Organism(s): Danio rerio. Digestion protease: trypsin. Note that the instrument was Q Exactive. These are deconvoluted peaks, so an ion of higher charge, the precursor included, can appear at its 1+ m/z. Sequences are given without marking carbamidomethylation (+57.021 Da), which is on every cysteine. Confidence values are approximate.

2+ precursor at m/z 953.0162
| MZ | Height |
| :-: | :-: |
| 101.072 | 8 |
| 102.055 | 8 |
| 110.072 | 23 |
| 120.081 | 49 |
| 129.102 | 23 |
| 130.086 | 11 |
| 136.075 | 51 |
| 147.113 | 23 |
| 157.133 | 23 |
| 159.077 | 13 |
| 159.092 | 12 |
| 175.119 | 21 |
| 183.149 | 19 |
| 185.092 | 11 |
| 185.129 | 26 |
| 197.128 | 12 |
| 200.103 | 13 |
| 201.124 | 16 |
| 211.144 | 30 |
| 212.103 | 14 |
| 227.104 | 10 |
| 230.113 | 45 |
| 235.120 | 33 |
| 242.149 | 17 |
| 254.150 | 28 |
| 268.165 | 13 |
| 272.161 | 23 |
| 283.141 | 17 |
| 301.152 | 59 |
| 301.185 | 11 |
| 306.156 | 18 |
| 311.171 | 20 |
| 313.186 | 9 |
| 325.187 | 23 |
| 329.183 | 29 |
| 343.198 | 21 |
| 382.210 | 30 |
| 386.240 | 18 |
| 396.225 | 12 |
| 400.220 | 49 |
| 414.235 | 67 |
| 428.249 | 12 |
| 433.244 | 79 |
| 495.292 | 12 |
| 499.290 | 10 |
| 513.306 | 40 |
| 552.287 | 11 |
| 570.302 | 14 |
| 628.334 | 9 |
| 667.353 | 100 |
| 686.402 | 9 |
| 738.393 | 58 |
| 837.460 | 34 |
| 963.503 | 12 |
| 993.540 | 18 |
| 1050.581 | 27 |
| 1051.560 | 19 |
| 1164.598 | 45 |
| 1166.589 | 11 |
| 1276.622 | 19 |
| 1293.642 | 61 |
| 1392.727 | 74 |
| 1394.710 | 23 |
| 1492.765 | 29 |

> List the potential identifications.
AISAAVVENGGVVAPHPLGF
Estimated confidence: confident, 99%

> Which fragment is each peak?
[(102.055, "imm E"), (110.072, "imm H"), (120.081, "imm F"), (157.133, "a2"), (159.077, "int(SA)"), (183.149, "int(PL-CO)"), (185.129, "b2"), (201.124, "int(IS)"), (211.144, "int(PL)"), (212.103, "int(SAA-H2O)"), (230.113, "int(SAA)"), (235.120, "int(PH)"), (242.149, "int(AAV)"), (254.150, "b3-H2O"), (268.165, "int(VAP)"), (272.161, "b3"), (306.156, "int(APH)"), (313.186, "int(GGVV)"), (325.187, "b4-H2O"), (329.183, "int(SAAV)"), (343.198, "b4"), (386.240, "a5"), (396.225, "b5-H2O"), (414.235, "b5"), (433.244, "y4"), (495.292, "b6-H2O"), (513.306, "b6"), (570.302, "y5"), (667.353, "y6"), (738.393, "y7"), (837.460, "y8"), (993.540, "y10"), (1050.581, "y11"), (1276.622, "y13-NH3"), (1293.642, "y13"), (1392.727, "y14")]

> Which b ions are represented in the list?
b2, b3, b4, b5 and b6.

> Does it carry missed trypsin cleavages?
There are none.

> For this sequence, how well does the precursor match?
The calculated m/z is 953.0151, so the error is +1.2 ppm.